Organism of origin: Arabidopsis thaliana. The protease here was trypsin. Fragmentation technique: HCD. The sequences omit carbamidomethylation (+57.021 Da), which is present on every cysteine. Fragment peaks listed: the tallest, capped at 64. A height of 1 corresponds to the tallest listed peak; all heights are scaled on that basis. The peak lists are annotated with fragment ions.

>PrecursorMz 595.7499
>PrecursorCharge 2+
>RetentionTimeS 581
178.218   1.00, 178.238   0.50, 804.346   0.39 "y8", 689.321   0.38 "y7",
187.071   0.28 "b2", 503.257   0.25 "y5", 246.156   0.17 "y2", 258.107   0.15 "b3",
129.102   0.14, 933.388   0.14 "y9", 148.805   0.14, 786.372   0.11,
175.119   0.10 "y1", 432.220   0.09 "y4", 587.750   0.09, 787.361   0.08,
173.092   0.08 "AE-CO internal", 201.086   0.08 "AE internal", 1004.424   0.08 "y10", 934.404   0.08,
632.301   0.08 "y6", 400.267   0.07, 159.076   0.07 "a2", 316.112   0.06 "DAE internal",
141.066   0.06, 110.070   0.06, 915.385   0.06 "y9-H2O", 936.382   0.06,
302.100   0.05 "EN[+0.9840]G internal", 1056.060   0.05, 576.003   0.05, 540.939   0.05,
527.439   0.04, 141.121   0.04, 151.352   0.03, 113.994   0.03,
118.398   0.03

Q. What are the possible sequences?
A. {"ADAEN[+0.9840]GEAGEAR": "secure, 99%"}

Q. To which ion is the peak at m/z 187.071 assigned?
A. Ion: b2. m/z: 187.071. Corresponds to the first 2 residues (AD), charge 1+.

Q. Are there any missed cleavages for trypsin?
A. No, none.